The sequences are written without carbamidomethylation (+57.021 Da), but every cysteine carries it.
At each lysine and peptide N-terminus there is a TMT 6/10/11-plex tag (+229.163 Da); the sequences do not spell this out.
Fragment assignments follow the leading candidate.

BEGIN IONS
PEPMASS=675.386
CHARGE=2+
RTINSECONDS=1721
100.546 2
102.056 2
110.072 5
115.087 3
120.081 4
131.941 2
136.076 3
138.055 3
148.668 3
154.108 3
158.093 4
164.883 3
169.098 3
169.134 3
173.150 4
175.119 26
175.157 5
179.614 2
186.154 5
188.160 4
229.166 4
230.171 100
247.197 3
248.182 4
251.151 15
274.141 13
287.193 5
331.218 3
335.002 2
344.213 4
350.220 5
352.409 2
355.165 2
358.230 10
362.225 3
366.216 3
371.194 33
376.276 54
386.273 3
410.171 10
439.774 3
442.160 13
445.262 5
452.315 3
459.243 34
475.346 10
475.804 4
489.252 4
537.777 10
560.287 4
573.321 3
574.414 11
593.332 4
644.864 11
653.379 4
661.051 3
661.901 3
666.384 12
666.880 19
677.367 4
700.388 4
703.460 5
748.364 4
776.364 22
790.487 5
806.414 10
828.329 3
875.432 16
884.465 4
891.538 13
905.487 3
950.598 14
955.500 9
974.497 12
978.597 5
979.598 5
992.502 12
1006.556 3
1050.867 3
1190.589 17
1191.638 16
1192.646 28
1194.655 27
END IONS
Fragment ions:
* 376.276 = y1 +K
* 475.346 = y2 +V
* 574.414 = y3 +V
* 703.460 = y4 +E
* 790.487 = y5 +S
* 891.538 = y6 +T
* 1006.556 = y7 +D
* 344.213 = b1 +N
* 459.243 = b2 +D
* 560.287 = b3 +T
* 776.364 = b5 +SE
* 875.432 = b6 +V
* 974.497 = b7 +V
* 748.364 = a5
* 666.384 = prec-H2O++
* 666.880 = prec-NH3++
* 102.056 = immonium E
* 230.171 = cleaved tag
Proposed sequence: NDTSEVVK (0.99)
Bond coverage: 7 of 7
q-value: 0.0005
Protein: E3 ubiquitin-protein ligase UHRF (UHRF2, I3K980)
Protein's organism: Oreochromis niloticus
Measured neutral mass: 1348.757 Da
Residues the ladder does not order: none

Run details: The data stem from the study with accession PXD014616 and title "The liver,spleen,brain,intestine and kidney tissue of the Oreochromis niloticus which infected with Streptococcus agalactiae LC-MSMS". The sample was sourced from Oreochromis niloticus niloticus. Nile tilapia were infected with a virulent Streptococcus agalactiae strain (HN016) or its attenuated passage-derived strain (YM001), alongside uninfected controls, to study how the pathogen causes acute meningitis. Host tissues were analysed by TMT-labelled quantitative proteomics with high-pH peptide fractionation. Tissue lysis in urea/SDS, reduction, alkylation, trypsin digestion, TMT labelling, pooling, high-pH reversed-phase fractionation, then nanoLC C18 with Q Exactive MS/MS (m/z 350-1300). Sample details: fraction: 5. The protease here was trypsin. Fragmentation was carried out by HCD, with Q Exactive as the instrument.